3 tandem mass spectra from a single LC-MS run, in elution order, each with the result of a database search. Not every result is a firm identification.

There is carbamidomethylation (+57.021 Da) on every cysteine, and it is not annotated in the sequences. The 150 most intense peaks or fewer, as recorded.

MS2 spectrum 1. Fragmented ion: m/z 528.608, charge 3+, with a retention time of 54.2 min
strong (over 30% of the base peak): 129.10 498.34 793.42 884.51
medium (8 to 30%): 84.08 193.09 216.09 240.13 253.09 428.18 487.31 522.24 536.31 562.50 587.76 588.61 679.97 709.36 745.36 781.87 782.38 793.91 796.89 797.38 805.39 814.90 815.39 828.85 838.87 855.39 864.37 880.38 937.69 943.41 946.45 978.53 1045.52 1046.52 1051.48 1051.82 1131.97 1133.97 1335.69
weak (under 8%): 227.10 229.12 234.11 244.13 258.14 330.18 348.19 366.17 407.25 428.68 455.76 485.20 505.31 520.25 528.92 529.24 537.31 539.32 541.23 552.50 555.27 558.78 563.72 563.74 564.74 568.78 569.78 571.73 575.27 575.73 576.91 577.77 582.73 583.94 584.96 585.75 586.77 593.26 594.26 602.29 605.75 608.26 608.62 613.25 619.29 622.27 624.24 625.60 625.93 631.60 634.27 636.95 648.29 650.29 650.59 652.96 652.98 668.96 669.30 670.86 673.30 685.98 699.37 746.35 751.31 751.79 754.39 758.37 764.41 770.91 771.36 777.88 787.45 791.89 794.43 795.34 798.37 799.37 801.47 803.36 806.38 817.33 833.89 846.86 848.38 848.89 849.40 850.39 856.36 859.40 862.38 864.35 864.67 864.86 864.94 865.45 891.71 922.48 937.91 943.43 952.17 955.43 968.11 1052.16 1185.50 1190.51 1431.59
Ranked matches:
1. VSGPVVVAEDIENQK (tentative, 60%)
2. something unlisted (tentative, 40%)
Observed mass: 1582.802 Da
Peak assignments: 244.13 (b3); 258.14 (y2-NH3); 539.32 (b6); 670.86 (y12^2); 699.37 (y13^2); 746.35 (y6); 946.45 (y8); 1045.52 (y9); 1046.52 (y9 isotope)

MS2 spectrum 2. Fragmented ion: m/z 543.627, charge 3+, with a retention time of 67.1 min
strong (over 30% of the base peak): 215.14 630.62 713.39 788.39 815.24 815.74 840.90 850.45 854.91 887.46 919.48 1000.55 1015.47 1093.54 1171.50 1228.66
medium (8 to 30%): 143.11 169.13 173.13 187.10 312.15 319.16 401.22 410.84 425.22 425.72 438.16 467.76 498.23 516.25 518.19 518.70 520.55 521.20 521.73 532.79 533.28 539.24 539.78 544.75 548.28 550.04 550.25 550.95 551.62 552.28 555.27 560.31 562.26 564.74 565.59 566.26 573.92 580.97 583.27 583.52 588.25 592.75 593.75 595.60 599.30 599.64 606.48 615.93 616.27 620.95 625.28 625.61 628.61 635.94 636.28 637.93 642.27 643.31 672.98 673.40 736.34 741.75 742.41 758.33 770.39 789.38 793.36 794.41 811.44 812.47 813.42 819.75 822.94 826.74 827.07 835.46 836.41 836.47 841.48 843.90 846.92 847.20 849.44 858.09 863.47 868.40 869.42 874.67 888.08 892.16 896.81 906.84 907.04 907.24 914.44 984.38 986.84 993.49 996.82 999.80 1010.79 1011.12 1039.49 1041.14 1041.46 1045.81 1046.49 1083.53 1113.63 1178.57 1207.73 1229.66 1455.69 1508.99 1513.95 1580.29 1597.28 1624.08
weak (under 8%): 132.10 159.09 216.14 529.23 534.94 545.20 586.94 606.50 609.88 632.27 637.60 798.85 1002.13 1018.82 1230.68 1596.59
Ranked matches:
1. FGPVDILVNNAGIDGK (good, 90%)
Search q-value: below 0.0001 | Observed mass: 1627.859 Da | Residues whose order the peaks leave open: F1-V4, A11-I13, D14-K16
Peak assignments: 187.10 (y2-NH3); 319.16 (y3); 401.22 (b4); 498.23 (b5-H2O); 516.25 (b5); 560.31 (y6); 742.41 (b7); 770.39 (y8-H2O); 788.39 (y8); 841.48 (b8); 887.46 (y9); 1000.55 (y10); 1113.63 (y11); 1228.66 (y12); 1229.66 (y12 isotope)

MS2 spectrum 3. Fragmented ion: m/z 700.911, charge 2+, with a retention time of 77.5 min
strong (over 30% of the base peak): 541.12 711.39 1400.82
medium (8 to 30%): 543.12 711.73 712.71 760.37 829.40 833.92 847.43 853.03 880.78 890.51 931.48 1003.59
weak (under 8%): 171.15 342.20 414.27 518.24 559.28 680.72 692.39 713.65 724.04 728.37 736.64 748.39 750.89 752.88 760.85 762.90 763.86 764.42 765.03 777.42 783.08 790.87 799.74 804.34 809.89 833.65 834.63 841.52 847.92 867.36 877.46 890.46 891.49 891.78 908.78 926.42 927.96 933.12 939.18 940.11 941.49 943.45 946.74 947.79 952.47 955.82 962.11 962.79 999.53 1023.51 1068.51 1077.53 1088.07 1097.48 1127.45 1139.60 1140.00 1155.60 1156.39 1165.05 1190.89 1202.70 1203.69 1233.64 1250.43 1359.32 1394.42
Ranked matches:
1. VVAQLLTLMDGLK (good, 90%)
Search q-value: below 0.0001 | Protein: CDC48 family ATPase of the AAA+ class (CPM_1373, A0A1N5VHI1) | Observed mass: 1399.807 Da | Residues whose order the peaks leave open: A3-Q4, T7-K13
Peak assignments: 171.15 (a2); 692.39 (parent-NH3^2); 777.42 (y7); 890.51 (y8); 1003.59 (y9); 1202.70 (y11); 1400.82 (parent)

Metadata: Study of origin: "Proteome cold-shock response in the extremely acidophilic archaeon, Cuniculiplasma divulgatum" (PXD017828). Organism: Cuniculiplasma divulgatum. The study asks how the acidophilic archaeon Cuniculiplasma divulgatum responds to a short cold shock. Triplicate exponential cultures grown at 37 °C were split; one half was placed at 0 °C for 3 h while the other half stayed at 37 °C, and intracellular proteomes were compared by label-free quantification. Experimental condition: strain: S5 (JCM 30642T); material: cells; medium: modified DSMZ medium 88. Digest: trypsin.